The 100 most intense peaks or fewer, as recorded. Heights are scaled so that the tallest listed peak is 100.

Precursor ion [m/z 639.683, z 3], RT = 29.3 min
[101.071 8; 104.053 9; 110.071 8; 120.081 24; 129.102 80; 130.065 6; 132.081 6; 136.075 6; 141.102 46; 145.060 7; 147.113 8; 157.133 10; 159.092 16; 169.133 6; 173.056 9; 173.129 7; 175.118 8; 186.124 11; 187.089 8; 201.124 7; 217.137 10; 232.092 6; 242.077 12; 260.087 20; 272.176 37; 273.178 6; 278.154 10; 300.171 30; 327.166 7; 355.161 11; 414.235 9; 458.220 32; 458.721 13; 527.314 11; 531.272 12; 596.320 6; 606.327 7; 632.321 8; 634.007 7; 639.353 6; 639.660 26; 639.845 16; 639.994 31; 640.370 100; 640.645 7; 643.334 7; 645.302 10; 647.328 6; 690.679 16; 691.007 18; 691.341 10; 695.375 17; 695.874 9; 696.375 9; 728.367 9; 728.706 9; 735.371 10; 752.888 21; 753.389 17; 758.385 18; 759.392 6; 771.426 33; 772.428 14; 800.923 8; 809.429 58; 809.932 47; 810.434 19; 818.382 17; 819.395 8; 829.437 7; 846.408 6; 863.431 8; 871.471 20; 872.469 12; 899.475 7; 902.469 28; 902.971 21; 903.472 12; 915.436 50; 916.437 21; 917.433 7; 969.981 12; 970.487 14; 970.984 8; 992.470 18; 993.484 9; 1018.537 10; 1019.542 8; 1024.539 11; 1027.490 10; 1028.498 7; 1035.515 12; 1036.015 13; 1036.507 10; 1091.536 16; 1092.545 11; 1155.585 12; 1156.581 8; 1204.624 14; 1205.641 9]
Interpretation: IRDMEILFQPFHSRK, 0.90
Formula: C87H137N25O22S | Explained intensity: 22% | Neutral mass: 1916.027 Da | Residues whose order the peaks leave open: R2-E5, P10-R14
Interpreted peaks:
101.07: Imm-Q
104.05: Imm-M
110.07: Imm-H
120.08: Imm-F
129.10: y1-18
147.11: y1
634.01: prec-17^3
645.30: b5
758.39: b6
759.39: b6 isotope
771.43: y6
772.43: y6 isotope
871.47: b7
872.47: b7 isotope
902.47: y14^2
902.97: y14^2 isotope
903.47: y14^2 2nd isotope
1018.54: b8
1019.54: b8 isotope

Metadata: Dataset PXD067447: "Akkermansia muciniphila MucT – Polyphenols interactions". Sample species: Akkermansia muciniphila ATCC BAA-835. Sample details: strain: MucT (ATCC BAA-835); material: cells; medium: basal medium; treatment: vehicle control; time: 21 h. Digested with trypsin. Data were collected with HCD fragmentation on Orbitrap Exploris 480.